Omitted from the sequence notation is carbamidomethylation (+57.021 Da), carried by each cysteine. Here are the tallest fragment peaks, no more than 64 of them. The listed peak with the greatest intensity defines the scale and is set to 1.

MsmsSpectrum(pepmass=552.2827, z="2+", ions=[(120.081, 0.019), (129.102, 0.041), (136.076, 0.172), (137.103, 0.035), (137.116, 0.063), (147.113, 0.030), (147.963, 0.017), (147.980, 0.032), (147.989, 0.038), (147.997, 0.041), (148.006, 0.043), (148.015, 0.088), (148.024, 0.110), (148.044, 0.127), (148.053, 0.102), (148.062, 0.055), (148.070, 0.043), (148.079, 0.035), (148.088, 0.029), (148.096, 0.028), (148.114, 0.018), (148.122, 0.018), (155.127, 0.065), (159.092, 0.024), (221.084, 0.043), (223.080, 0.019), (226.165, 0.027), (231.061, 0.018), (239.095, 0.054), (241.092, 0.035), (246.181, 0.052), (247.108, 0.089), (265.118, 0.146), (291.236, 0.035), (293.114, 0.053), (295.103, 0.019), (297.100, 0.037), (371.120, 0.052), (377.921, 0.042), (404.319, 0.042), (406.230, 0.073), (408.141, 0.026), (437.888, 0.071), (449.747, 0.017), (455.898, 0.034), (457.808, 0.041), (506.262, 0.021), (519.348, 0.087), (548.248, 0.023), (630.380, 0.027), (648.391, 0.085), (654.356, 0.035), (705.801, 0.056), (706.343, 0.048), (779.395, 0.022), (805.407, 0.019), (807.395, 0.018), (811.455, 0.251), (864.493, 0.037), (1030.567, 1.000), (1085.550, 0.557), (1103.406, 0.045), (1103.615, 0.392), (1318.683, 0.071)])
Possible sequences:
  EYYEDIK(+8)K(+8), probability 0.99
Mods: a heavy SILAC label on K7 and a heavy SILAC label on K8
Precursor error: -0.8 ppm
Explained intensity: 22%
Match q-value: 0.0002
Protein match: Lipid droplet-associated hydrolase (LDAH, Q9H6V9)
Residues: 277-284
Organism: Homo sapiens
Order not shown by the fragments: E1-Y2
Annotated peaks: 811.455 [y(6)], 136.076 [immonium Y], 265.118 [a(2)], 519.348 [y(4)], 648.391 [y(5)], 406.230 [y(6)++], 155.127 [y(1)], 137.116 [y(1)-H2O], 293.114 [b(2)], 404.319 [y(3)], 291.236 [y(2)], 630.380 [y(5)-H2O], 408.141 [int. YED]

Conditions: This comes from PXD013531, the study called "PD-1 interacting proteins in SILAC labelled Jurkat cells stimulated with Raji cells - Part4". Source organism: Homo sapiens. Sample details: strain: Jurkat T cells with heavy-labelled Raji B cells; material: PD-1-OST affinity-purified complexes from cell lysate; extract: Strep-Tactin affinity purification. Cleaved with trypsin. The data come from Orbitrap Fusion Lumos. The peak lists were processed by MaxQuant, which moves fragments of known charge to their 1+ m/z.